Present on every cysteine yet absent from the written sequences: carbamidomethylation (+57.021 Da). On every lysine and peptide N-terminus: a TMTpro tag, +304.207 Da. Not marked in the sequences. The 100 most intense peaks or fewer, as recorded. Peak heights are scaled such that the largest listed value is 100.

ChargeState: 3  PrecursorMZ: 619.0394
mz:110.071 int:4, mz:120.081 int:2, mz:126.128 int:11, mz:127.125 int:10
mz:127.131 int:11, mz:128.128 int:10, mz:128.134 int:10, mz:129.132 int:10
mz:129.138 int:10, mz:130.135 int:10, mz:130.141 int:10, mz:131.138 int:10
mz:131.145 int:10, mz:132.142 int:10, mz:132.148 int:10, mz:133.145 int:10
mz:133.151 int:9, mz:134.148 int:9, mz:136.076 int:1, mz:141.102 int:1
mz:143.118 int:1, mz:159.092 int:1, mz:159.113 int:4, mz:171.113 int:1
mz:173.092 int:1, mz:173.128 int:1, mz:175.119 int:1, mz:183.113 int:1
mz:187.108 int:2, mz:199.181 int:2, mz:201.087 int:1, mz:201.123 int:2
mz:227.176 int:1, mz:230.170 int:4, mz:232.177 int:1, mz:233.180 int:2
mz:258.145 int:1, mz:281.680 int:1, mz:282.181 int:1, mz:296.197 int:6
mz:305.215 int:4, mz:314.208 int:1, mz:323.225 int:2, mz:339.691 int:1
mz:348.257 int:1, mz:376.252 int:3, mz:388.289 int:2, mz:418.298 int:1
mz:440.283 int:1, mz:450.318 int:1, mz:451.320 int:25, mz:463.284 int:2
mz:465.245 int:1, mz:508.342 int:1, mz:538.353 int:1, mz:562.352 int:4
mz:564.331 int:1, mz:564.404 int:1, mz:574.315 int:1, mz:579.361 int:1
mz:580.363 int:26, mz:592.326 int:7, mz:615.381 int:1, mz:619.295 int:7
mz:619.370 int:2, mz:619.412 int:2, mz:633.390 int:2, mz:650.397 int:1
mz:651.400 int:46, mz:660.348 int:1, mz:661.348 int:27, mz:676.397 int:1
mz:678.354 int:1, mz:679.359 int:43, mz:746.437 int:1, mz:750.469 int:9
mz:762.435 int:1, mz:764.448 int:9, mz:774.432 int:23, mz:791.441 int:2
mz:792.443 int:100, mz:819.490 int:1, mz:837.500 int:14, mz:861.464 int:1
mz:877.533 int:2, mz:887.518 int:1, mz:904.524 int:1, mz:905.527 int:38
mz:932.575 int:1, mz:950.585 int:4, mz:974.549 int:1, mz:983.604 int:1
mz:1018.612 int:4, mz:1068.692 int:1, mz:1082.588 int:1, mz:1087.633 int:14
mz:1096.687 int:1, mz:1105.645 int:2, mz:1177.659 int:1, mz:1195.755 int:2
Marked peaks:
* 451.320 = y(1)
* 580.363 = y(2)
* 651.400 = y(3)
* 750.469 = y(4)
* 837.500 = y(5)
* 950.585 = y(6)
* 376.252 = b(1)
* 463.284 = b(2)
* 592.326 = b(3)
* 679.359 = b(4)
* 792.443 = b(5)
* 905.527 = b(6)
* 1018.612 = b(7)
* 1105.645 = b(8)
* 562.352 = y(2)-H2O
* 281.680 = y(2)-H2O^2
* 633.390 = y(3)-H2O
* 819.490 = y(5)-H2O
* 932.575 = y(6)-H2O
* 574.315 = b(3)-H2O
* 661.348 = b(4)-H2O
* 774.432 = b(5)-H2O
* 887.518 = b(6)-H2O
* 1087.633 = b(8)-H2O
* 348.257 = a(1)
* 564.331 = a(3)
* 764.448 = a(5)
* 877.533 = a(6)
* 143.118 = int(VA-CO)
* 159.113 = int(SV-CO)
* 171.113 = int(VA)
* 173.092 = int(AE-CO)
* 173.128 = int(SL-CO)
* 183.113 = int(SL-H2O)
* 187.108 = int(SV)
* 199.181 = int(LI-CO)
* 201.087 = int(AE)
* 201.123 = int(SL)
* 227.176 = int(LI)
* 258.145 = int(SVA)
* 296.197 = int(SLI-H2O)
* 314.208 = int(SLI)
* 305.215 = whole tag
* 126.128 = reporter ion
* 127.125 = reporter ion
* 127.131 = reporter ion
* 128.128 = reporter ion
* 128.134 = reporter ion
* 129.132 = reporter ion
* 129.138 = reporter ion
* 130.135 = reporter ion
* 130.141 = reporter ion
* 131.138 = reporter ion
* 131.145 = reporter ion
* 132.142 = reporter ion
* 132.148 = reporter ion
* 133.145 = reporter ion
* 133.151 = reporter ion
* 134.148 = reporter ion
Candidates:
- ASESLILSVAEK	confident, 99%
PTMs: only the fixed ones
Calculated monoisotopic mass: 1854.0959 Da
Mass error: +0.2 ppm
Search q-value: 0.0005
Source protein: MIA SH3 domain ER export factor 3 (Mia3, A0ABK0LMS4)
Protein positions: 969-980
Neutral mass: 1854.096 Da

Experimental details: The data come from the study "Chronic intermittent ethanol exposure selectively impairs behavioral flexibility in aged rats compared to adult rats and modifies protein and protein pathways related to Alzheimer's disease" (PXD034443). Biological source: Rattus norvegicus. Recorded for this sample: material: hippocampus; time: young adult (8 weeks old at start); tmt mix: ethanol gavage and water gavage rats; fraction: 4. Enzymatic digestion was performed using trypsin. Source instrument: Q Exactive HF.